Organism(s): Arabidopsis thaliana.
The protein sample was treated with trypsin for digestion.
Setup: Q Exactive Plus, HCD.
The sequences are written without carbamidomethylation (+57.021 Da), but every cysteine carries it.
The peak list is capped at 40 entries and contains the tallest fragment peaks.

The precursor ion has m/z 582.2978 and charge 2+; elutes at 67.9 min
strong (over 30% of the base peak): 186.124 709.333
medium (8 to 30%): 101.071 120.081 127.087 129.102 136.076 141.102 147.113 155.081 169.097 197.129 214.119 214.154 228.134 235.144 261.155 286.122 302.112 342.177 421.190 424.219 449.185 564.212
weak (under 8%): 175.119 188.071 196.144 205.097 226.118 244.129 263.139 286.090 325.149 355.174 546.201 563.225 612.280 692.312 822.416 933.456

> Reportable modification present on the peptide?
No.

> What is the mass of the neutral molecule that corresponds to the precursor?
1162.581 Da. Working: subtract the proton mass 1.00728 from the m/z, then multiply by 2.

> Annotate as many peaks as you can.
y1 (147.113), y2 (261.155), y3 (424.219), y5 (612.280), y6 (709.333), y6++ (355.174), y7 (822.416), b2 (214.119), b3 (342.177), y1-H2O (129.102), y2-NH3 (244.129), y6-NH3 (692.312), y8-NH3 (933.456), b3-NH3 (325.149), a2 (186.124), int. PG-CO (127.087), int. PG (155.081), int. VQ (228.134), int. PGM (286.122), int. PGMY (449.185), int. PGMYN (563.225), immonium Q (101.071), immonium Y (136.076)

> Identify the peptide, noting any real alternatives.
NVQLPGMYNK (99%)